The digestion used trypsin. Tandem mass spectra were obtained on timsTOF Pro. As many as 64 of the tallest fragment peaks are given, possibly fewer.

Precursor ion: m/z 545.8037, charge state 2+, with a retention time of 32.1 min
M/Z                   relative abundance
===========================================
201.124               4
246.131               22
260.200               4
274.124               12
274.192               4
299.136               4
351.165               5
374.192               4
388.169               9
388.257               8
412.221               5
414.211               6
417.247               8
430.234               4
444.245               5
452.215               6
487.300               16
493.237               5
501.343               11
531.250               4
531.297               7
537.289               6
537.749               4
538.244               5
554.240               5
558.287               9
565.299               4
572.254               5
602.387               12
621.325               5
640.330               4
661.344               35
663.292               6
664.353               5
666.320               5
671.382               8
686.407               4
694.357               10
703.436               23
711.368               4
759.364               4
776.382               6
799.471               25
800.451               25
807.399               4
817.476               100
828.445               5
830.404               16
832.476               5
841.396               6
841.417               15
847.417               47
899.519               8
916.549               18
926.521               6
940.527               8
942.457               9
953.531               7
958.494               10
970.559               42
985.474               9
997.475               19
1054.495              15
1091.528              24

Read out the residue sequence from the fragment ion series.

The precursor's neutral mass is 1089.593 Da, given m/z 545.8037 and charge 2+.

y series (read from the C-terminus; start 19.018, water plus a proton):
y2 260.200: +241.182 = maybe K + L/I; order not shown
y3 388.257: +128.057 = Q
y4 501.343: +113.086 = L/I
y5 602.387: +101.044 = T
y6 703.436: +101.049 = T
y7 817.476: +114.040 = N
y8 916.549: +99.073 = V
Intact peptide (MH+) less the final y ion: 174.05 = C(+71.04)

From a start of one proton (1.007), the b ions read from the N-terminal end:
b2 274.124: +273.117 = maybe C(+71.04) + V, or S + W; order not shown
b3 388.169: +114.045 = N

That gives C[+71.0371]VNTTLQ{241.182}; these steps do not settle the rest. L = Leu or Ile.

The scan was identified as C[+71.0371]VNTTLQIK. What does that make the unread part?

241.182 = IK (calculated 241.179)
The peptide's calculated mass is 1089.585 Da.

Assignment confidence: 0.99
Fragment ions: y7+ 817.476; y7-NH3+ 800.451; y7-H2O+ 799.471; y6+ 703.436; a2+ 246.131; y8+ 916.549; y5+ 602.387; b2+ 274.124; y4+ 501.343; b3+ 388.169; y3+ 388.257; y8-NH3+ 899.519; prec-NH3++ 537.289; internal TTLQ 444.245; b5-H2O+ 572.254; internal NTTL 430.234; y6-NH3+ 686.407; y2+ 260.200